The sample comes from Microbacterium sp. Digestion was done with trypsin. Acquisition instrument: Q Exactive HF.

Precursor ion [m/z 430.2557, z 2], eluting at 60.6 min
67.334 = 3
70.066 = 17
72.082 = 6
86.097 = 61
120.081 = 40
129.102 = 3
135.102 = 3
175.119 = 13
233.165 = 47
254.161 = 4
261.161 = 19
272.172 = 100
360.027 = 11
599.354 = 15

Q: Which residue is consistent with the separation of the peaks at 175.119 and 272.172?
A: It works out to 97.053, which fits proline (P) (residue mass 97.053).

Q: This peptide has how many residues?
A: Its length is 7 residues.

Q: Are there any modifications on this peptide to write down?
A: No, nothing to report.

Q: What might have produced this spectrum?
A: LFLVDPR
Assignment confidence: 90%
Competing matches: none

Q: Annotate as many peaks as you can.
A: 70.07 -> P immonium, 72.08 -> V immonium, 86.10 -> L/I immonium, 120.08 -> F immonium, 175.12 -> y1, 233.17 -> a2, 254.16 -> y2-H2O, 261.16 -> b2, 272.17 -> y2, 599.35 -> y5

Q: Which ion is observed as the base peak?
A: m/z 272.172 is y2: the last 2 residues (PR), charge 1+.

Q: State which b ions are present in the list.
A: b2.

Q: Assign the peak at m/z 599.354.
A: m/z 599.354 represents y5, namely the last 5 residues (LVDPR), charge 1+.

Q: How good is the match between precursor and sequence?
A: Theoretical m/z 430.2554; mass error +0.6 ppm.